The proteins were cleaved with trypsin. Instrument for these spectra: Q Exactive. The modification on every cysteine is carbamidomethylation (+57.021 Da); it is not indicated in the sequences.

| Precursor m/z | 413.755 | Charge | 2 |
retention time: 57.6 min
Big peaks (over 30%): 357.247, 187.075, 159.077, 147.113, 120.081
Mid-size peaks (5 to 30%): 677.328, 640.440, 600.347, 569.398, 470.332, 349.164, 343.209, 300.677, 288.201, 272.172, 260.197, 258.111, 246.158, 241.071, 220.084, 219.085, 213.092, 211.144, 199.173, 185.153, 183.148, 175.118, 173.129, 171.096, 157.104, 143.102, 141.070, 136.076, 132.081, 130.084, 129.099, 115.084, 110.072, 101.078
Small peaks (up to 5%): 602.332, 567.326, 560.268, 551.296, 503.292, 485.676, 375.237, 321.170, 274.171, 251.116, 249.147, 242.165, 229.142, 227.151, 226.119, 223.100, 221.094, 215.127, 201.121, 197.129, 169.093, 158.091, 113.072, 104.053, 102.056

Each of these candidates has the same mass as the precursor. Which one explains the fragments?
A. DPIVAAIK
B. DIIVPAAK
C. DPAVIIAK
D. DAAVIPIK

D = DAAVIPIK. Matched b and y ions stand at 2 for A, 1 for B, 1 for C and 8 for D.

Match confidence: almost certain
Fragment annotation:
130.084	y1-NH3
147.113	y1
159.077	a2
183.148	int. IP-CO
187.075	b2
211.144	int. IP
258.111	b3
260.197	y2
357.247	y3
470.332	y4
569.398	y5
640.440	y6